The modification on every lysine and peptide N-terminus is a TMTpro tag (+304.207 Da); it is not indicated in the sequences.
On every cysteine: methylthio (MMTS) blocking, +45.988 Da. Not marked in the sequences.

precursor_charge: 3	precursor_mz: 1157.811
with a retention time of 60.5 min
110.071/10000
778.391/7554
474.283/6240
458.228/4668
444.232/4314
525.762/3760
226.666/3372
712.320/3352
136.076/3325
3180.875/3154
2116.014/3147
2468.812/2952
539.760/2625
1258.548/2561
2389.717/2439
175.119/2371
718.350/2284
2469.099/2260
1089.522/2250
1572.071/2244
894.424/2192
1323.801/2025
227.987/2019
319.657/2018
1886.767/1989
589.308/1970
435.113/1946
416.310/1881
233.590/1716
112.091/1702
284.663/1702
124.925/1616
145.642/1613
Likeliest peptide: TEQDHYETDYTTGGESCDELEEDWIR
Confidence: highly likely
PTMs: only the fixed ones | Elemental formula: C139[13C]7H212N34[15N]2O58S2 | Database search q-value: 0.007 | From protein: Occludin (OCLN, Q16625) | Position in protein: 393-418 | Measured neutral mass: 3470.411 Da | Order taken from the database: T1-D4, E7-D9, Y10-D18, E19-E21, W24-I25
Ions assigned:
175.12: y1
474.28: y3
589.31: y4
718.35: y5
1089.52: y8
778.39: b4
458.23: b5++
539.76: b6++
712.32: b9++
110.07: Imm-H
136.08: Imm-Y

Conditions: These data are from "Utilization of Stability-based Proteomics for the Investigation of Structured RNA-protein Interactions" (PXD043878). The sample was obtained from Homo sapiens. Recorded for this sample: strain: LNCaP; material: nuclear lysate. Peptides were produced with trypsin as the protease. Acquisition details: instrument Orbitrap Exploris 480, fragmentation HCD.